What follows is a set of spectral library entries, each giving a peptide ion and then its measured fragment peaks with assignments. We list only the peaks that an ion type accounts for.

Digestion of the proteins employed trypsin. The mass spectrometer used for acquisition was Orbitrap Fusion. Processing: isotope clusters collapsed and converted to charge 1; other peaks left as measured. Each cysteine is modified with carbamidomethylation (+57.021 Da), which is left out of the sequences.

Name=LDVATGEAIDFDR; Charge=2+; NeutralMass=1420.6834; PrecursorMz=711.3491
M/Z           Intensity [%] Annotation
-----------------------------------------
120.081       28            immonium F
143.118       16            int VA-CO
171.113       18            int VA
173.092       10            int AT
175.119       60            y1
187.108       10            int DV-CO
201.123       13            a2
215.103       11            int DV
229.118       68            b2
328.187       45            b3
399.229       6             b4
437.213       33            y3
538.754       11            y10-H2O^2
552.239       27            y4
665.326       13            y5
736.364       38            y6
865.400       15            y7
922.422       76            y8
1023.473      100           y9
1076.513      7             y10-H2O
1094.507      63            y10
1193.584      7             y11
Posterior probability: 0.99

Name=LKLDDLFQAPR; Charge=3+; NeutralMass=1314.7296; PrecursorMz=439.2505
M/Z           Intensity [%] Annotation
-----------------------------------------
101.071       13            immonium Q
120.081       100           immonium F
175.118       9             y1
242.183       3             b2
255.146       6             y2-NH3
272.172       11            y2
343.209       27            y3
344.146       7             int LDD
454.237       10            y4-NH3
470.293       4             b4
471.264       37            y4
585.322       7             b5
618.333       8             y5
698.405       8             b6
Posterior probability: 0.99

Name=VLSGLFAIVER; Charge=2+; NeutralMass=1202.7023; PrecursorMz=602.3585
M/Z           Intensity [%] Annotation
-----------------------------------------
120.081       49            immonium F
175.119       38            y1
185.165       88            a2
213.160       22            b2
240.134       10            int LSG-H2O
258.145       9             int LSG
516.317       8             y4
587.350       14            y5
734.420       42            y6
904.516       21            y8
991.558       100           y9
Posterior probability: 0.99